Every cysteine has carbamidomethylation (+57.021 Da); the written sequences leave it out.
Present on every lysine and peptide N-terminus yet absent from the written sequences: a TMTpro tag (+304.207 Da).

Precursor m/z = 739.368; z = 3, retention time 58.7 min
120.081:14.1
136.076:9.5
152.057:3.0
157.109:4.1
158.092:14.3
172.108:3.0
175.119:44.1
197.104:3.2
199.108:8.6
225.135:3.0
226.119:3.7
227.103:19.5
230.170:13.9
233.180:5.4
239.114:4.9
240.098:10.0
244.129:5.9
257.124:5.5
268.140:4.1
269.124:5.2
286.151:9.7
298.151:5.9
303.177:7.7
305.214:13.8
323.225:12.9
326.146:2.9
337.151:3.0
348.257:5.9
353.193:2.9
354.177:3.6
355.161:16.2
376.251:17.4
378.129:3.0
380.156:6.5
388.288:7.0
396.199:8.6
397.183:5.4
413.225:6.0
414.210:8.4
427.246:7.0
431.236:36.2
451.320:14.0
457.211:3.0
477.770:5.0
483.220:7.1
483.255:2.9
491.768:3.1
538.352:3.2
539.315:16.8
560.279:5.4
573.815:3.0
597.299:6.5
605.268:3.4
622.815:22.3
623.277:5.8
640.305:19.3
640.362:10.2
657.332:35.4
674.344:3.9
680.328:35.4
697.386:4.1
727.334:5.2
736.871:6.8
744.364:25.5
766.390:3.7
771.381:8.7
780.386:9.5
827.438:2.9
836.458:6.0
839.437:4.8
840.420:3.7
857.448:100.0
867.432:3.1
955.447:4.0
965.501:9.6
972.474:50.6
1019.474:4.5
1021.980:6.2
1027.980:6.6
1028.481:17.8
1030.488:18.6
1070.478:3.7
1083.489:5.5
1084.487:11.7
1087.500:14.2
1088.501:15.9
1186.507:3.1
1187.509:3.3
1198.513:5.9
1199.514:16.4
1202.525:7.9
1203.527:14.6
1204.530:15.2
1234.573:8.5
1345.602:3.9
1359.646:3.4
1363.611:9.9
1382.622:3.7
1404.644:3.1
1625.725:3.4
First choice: AYTGREFDDLSPEQQR
Assignment confidence: firm
Modified residues: only the fixed ones; Molecular formula: C89[13C]7H147N25[15N]2O33; Theoretical neutral mass: 2215.0830 Da; Explained intensity: 69%; Neutral mass: 2215.082 Da; Order not shown by the fragments: none
Explained peaks: 175.12 = y1; 303.18 = y2; 431.24 = y3; 560.28 = y4; 657.33 = y5; 744.36 = y6; 857.45 = y7; 972.47 = y8; 1087.50 = y9; 1234.57 = y10; 1363.61 = y11; 376.25 = b1; 539.32 = b2; 640.36 = b3; 697.39 = b4; 427.25 = b5^2; 491.77 = b6^2; 622.82 = b8^2; 1359.65 = b9; 680.33 = b9^2; 736.87 = b10^2; 780.39 = b11^2; 157.11 = y1-H2O; 158.09 = y1-NH3; 286.15 = y2-NH3; 413.23 = y3-H2O; 414.21 = y3-NH3; 640.31 = y5-NH3; 727.33 = y6-NH3; 839.44 = y7-H2O; 840.42 = y7-NH3; 955.45 = y8-NH3; 1070.48 = y9-NH3; 1345.60 = y11-H2O; 836.46 = b5-NH3; 965.50 = b6-NH3; 483.26 = b6-NH3^2; 771.38 = b11-H2O^2; 348.26 = a1; 199.11 = internal PE-CO; 227.10 = internal PE; 257.12 = internal QQ; 337.15 = internal PEQ-H2O; 355.16 = internal PEQ; 378.13 = internal FDD; 483.22 = internal PEQQ; 120.08 = imm F; 136.08 = imm Y; 305.21 = tag ion; 1088.50 = y9 13C

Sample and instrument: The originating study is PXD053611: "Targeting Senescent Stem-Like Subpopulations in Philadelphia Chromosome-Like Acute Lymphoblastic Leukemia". The sample under study is from Mus musculus. Cells were lysed, digested, desalted and labelled with TMT16, then pooled. The pool was separated by high-pH HPLC into 40 fractions concatenated to 20. Phosphopeptides were enriched with TiO2 and analysed on a Q Exactive HF. Conditions of this sample: run type: fraction series; material: leukemia cells from xenograft; health: CRLF2-rearranged Ph-like B-cell acute lymphoblastic leukemia; treatment: ruxolitinib in vivo; extract: TiO2 phosphopeptide enrichment; mixed channels: ruxolitinib 0, 3, 7, 28, 56 days in two xenograft models; fraction: 16. Digestion: trypsin. The instrument was Q Exactive HF, and the fragmentation method was HCD.